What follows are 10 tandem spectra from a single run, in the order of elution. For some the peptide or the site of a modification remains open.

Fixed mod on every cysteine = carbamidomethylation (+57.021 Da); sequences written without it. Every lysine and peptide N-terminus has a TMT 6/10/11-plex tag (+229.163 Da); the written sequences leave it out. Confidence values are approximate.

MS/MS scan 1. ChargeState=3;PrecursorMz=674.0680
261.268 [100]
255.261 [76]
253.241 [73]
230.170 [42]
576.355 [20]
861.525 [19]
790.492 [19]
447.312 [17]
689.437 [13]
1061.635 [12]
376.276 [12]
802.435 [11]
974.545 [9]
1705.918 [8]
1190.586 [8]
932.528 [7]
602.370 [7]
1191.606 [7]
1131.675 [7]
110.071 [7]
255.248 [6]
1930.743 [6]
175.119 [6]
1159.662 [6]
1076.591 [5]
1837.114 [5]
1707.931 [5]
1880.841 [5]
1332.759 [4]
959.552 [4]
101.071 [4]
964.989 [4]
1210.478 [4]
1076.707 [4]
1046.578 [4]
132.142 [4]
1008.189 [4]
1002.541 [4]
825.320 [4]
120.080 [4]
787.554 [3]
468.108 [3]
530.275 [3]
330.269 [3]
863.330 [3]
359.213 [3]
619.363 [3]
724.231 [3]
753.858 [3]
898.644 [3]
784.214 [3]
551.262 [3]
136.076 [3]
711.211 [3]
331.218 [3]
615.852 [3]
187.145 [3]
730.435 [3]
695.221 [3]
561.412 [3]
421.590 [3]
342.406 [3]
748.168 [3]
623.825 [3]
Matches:
1. EKQDSLATIEAK [99%]
Mass error: +0.1 ppm
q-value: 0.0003
Interpreted peaks: 376.276 is y_1 | 447.312 is y_2 | 576.355 is y_3 | 689.437 is y_4 | 790.492 is y_5 | 861.525 is y_6 | 1061.635 is y_8 | 359.213 is b_1 | 959.552 is b_4 | 1046.578 is b_5 | 1159.662 is b_6 | 615.852 is b_7^2 | 331.218 is a_1 | 1131.675 is a_6 | 101.071 is imm Q | 230.170 is intact tag

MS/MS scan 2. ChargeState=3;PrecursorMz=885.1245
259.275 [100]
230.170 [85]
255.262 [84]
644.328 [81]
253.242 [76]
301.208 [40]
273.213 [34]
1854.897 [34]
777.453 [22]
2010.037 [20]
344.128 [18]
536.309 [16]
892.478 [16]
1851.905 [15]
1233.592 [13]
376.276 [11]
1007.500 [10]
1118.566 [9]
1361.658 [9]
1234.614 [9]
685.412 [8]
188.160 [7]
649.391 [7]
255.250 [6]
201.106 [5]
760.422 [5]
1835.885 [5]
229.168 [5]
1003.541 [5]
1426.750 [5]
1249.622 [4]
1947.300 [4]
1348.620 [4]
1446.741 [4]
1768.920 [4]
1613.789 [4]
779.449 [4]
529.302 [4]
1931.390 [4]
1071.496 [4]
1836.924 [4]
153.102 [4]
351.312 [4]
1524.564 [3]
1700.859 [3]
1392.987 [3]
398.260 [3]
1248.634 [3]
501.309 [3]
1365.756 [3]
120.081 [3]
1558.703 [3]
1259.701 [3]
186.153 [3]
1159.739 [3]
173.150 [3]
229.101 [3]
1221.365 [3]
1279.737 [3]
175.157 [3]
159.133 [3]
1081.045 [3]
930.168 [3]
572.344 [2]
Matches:
1. APMDPGSGEAFKDDQICK [99%]
Mass error: +0.8 ppm
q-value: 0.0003
Interpreted peaks: 376.276 is y_1 | 536.309 is y_2 | 649.391 is y_3 | 777.453 is y_4 | 892.478 is y_5 | 1007.500 is y_6 | 1768.920 is y_11 | 2010.037 is y_14 | 301.208 is b_1 | 398.260 is b_2 | 529.302 is b_3 | 644.328 is b_4 | 1071.496 is b_9 | 760.422 is y_4-NH3 | 273.213 is a_1 | 501.309 is a_3 | 344.128 is int(PMD) | 120.081 is imm F | 230.170 is intact tag

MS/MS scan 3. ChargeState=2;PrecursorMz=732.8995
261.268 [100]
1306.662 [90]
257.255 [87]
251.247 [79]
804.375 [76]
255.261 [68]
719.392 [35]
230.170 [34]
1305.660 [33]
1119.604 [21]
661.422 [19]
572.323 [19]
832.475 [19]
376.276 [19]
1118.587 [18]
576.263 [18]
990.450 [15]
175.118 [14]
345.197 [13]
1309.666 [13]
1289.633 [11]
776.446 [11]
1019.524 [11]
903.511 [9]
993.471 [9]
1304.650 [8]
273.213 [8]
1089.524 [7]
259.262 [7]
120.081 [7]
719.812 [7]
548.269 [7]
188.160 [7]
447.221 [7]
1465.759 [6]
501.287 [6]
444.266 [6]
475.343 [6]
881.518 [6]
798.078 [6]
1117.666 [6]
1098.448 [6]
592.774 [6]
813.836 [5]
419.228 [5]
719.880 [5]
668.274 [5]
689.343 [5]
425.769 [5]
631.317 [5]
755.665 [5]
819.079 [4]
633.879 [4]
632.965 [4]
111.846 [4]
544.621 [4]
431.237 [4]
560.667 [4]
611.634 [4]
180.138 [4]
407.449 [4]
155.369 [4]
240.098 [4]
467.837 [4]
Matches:
1. GCEIDWVK [99%]
Mass error: -0.3 ppm
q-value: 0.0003
Interpreted peaks: 376.276 is y_1 | 475.343 is y_2 | 661.422 is y_3 | 776.446 is y_4 | 447.221 is b_2 | 576.263 is b_3 | 689.343 is b_4 | 804.375 is b_5 | 990.450 is b_6 | 1089.524 is b_7 | 419.228 is a_2 | 548.269 is a_3 | 230.170 is intact tag

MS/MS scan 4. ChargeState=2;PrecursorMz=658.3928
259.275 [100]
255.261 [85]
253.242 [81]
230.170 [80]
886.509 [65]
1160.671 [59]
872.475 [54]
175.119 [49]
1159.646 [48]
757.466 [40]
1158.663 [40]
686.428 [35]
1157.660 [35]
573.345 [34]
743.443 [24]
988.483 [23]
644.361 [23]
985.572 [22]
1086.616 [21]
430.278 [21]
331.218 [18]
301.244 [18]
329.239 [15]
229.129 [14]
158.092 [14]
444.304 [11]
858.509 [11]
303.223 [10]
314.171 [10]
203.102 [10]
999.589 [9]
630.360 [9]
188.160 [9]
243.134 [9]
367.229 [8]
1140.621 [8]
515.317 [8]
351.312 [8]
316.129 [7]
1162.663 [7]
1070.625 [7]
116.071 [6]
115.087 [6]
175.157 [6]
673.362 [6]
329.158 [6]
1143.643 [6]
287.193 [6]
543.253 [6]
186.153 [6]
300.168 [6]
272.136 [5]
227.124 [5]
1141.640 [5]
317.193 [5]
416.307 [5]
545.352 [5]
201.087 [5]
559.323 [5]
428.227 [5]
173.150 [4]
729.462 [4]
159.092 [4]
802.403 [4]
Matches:
1. TIELAELAAR [99%]
Mass error: +0.0 ppm
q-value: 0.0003
Interpreted peaks: 175.119 is y_1 | 317.193 is y_3 | 430.278 is y_4 | 559.323 is y_5 | 630.360 is y_6 | 743.443 is y_7 | 985.572 is y_9 | 331.218 is b_1 | 444.304 is b_2 | 573.345 is b_3 | 686.428 is b_4 | 757.466 is b_5 | 886.509 is b_6 | 999.589 is b_7 | 1070.625 is b_8 | 158.092 is y_1-NH3 | 229.129 is y_2-NH3 | 300.168 is y_3-NH3 | 303.223 is a_1 | 416.307 is a_2 | 545.352 is a_3 | 858.509 is a_6 | 314.171 is int(ELA) | 230.170 is intact tag
Another precursor seems to contribute: VWELDVGNR (2+, m/z 658.86): 515.317 is b_2 | 644.361 is b_3 | 673.362 is y_6 | 802.403 is y_7 | 872.475 is b_5 | 988.483 is y_8

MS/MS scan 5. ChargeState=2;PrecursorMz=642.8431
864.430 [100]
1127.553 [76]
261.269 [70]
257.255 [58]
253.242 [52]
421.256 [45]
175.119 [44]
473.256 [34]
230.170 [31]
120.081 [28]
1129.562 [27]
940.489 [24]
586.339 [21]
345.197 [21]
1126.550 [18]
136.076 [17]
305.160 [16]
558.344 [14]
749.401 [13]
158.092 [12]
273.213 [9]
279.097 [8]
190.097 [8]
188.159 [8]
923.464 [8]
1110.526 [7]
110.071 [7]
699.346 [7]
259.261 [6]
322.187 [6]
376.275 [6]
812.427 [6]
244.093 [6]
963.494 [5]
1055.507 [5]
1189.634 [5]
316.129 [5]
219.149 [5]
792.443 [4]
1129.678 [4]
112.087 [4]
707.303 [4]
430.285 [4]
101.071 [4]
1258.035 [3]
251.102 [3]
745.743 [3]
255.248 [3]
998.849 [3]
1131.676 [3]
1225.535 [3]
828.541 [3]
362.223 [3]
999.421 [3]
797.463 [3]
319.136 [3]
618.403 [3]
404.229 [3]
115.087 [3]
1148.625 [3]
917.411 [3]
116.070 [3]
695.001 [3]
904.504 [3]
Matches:
1. DQIYDVFR [99%]
Mass error: +0.3 ppm
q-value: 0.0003
Interpreted peaks: 175.119 is y_1 | 322.187 is y_2 | 421.256 is y_3 | 699.346 is y_5 | 812.427 is y_6 | 940.489 is y_7 | 345.197 is b_1 | 473.256 is b_2 | 586.339 is b_3 | 749.401 is b_4 | 864.430 is b_5 | 963.494 is b_6 | 158.092 is y_1-NH3 | 305.160 is y_2-NH3 | 404.229 is y_3-NH3 | 923.464 is y_7-NH3 | 558.344 is a_3 | 251.102 is int(YD-CO) | 279.097 is int(YD) | 101.071 is imm Q | 112.087 is imm R-NH3 | 120.081 is imm F | 136.076 is imm Y | 230.170 is intact tag

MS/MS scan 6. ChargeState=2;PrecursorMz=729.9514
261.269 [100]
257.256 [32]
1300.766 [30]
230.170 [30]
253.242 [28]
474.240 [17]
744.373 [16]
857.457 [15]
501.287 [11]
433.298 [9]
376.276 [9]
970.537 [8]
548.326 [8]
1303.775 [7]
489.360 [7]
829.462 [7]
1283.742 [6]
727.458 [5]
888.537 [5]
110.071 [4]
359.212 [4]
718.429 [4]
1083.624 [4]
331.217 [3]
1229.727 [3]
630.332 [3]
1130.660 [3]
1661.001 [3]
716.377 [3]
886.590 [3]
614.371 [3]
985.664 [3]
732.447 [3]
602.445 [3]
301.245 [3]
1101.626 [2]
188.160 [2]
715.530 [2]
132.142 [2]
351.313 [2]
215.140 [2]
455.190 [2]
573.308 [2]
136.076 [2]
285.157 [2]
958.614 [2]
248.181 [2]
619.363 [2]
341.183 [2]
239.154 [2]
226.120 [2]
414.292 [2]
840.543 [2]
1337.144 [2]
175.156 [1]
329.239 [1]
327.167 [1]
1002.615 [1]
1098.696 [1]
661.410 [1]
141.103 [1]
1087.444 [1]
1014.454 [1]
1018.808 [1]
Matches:
1. EDVGNLILK [99%]
Mass error: +1.6 ppm
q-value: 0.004
Interpreted peaks: 376.276 is y_1 | 489.360 is y_2 | 602.445 is y_3 | 715.530 is y_4 | 886.590 is y_6 | 985.664 is y_7 | 359.212 is b_1 | 474.240 is b_2 | 573.308 is b_3 | 630.332 is b_4 | 744.373 is b_5 | 857.457 is b_6 | 970.537 is b_7 | 1083.624 is b_8 | 331.217 is a_1 | 716.377 is a_5 | 829.462 is a_6 | 285.157 is int(GNL) | 230.170 is intact tag

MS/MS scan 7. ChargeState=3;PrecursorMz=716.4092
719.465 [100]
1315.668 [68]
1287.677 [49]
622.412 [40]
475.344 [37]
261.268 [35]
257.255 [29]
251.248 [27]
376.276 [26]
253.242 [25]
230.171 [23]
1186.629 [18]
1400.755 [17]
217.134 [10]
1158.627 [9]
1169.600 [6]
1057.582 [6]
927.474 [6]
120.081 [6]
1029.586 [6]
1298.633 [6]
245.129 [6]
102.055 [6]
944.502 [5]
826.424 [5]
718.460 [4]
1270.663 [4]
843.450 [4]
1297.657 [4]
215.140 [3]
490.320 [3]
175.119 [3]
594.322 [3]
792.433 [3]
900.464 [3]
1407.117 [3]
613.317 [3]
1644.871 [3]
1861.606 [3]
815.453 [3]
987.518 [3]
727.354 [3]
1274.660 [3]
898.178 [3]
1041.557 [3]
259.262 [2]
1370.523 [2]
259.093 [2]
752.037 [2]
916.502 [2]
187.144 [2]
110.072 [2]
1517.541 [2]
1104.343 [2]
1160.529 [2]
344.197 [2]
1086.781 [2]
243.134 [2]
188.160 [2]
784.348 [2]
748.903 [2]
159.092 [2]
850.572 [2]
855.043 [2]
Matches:
1. DRENVTLEEIPFVK [99%]
Mass error: +0.8 ppm
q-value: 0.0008
Interpreted peaks: 376.276 is y_1 | 475.344 is y_2 | 622.412 is y_3 | 719.465 is y_4 | 843.450 is b_5 | 944.502 is b_6 | 1057.582 is b_7 | 1186.629 is b_8 | 1315.668 is b_9 | 815.453 is y_12-NH3^2 | 613.317 is b_3-NH3 | 727.354 is b_4-NH3 | 826.424 is b_5-NH3 | 927.474 is b_6-NH3 | 1169.600 is b_8-NH3 | 1297.657 is b_9-H2O | 1298.633 is b_9-NH3 | 916.502 is a_6 | 1029.586 is a_7 | 1158.627 is a_8 | 1287.677 is a_9 | 187.144 is int(TL-CO) | 215.140 is int(TL) | 217.134 is int(PF-CO) | 243.134 is int(LE) | 245.129 is int(PF) | 259.093 is int(EE) | 344.197 is int(PFV) | 102.055 is imm E | 120.081 is imm F | 230.171 is intact tag

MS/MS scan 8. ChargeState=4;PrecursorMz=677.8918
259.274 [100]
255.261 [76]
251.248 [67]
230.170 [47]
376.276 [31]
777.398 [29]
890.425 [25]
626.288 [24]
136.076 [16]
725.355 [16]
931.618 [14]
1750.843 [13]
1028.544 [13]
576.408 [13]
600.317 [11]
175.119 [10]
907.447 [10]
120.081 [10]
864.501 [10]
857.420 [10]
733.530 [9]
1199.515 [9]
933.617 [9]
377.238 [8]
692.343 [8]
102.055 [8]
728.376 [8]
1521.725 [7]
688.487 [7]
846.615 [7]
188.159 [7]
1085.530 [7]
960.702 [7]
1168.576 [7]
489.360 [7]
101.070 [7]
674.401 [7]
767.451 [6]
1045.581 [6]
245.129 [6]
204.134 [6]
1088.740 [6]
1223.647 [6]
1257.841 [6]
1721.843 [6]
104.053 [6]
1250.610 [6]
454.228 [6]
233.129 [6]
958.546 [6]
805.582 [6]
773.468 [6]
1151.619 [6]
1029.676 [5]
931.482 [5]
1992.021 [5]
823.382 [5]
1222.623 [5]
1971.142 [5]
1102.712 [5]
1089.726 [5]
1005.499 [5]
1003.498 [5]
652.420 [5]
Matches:
1. NYREDITEAEAVELLKK [90%]
Mass error: +0.6 ppm
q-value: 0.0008
Interpreted peaks: 376.276 is y_1 | 733.530 is y_2 | 846.615 is y_3 | 1088.740 is y_5 | 907.447 is b_5 | 454.228 is b_5^2 | 1250.610 is b_8 | 1521.725 is b_11 | 890.425 is b_5-NH3 | 1003.498 is b_6-NH3 | 1222.623 is a_8 | 102.055 is imm E | 136.076 is imm Y | 230.170 is intact tag

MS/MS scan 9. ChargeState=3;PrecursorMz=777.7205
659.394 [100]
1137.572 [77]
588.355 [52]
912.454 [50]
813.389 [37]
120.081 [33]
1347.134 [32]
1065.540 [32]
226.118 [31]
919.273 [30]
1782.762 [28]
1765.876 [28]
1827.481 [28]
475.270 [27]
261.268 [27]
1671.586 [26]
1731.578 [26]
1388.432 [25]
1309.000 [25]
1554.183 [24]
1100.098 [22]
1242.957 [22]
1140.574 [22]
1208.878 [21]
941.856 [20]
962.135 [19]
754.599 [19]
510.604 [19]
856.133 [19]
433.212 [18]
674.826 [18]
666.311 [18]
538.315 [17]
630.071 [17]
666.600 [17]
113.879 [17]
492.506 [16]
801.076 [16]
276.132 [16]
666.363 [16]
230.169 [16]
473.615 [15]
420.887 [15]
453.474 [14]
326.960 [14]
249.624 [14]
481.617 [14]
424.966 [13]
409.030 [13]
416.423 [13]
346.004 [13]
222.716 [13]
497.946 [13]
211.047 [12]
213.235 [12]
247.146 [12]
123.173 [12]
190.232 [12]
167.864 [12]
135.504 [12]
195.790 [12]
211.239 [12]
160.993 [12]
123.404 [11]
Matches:
1. GTSIAFGSDEPQVFSEFQR [90%]
Mass error: +0.6 ppm
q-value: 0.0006
Interpreted peaks: 666.311 is y_5 | 813.389 is y_6 | 912.454 is y_7 | 1137.572 is y_9 | 475.270 is b_3 | 588.355 is b_4 | 659.394 is b_5 | 1065.540 is b_9 | 276.132 is int(AFG) | 120.081 is imm F | 230.169 is intact tag

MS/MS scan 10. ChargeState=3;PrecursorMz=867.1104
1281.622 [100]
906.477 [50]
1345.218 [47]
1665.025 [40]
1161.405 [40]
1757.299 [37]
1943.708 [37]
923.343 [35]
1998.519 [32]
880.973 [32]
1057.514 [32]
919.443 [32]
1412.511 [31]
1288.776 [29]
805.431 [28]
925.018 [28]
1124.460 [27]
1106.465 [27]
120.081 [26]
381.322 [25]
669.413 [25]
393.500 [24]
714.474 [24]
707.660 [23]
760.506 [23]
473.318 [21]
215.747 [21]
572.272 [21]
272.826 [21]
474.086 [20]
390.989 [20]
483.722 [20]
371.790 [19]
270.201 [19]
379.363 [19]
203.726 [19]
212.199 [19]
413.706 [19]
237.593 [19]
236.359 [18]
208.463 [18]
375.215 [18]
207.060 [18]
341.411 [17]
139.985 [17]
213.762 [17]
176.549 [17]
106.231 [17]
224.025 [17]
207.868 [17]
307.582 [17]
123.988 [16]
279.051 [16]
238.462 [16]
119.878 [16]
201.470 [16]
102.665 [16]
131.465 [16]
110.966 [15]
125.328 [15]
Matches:
1. IAFEDTIAEVPGAHAIDCVWR [60%]
Interpreted peaks: 919.443 is y_7 | 1281.622 is y_11 | 805.431 is b_5 | 906.477 is b_6 | 120.081 is imm F

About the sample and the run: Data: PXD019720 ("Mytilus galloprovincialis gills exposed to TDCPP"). The sample is from Mytilus galloprovincialis. The sample: run type: fraction series; material: gills; mixed conditions: control, solvent control (acetone) and TDCPP 10 µg/L at 7 and 28 days; extract: high pH reversed-phase peptide fraction; fraction: fraction 4. Proteins were digested with trypsin. MS instrument: LTQ Orbitrap Elite.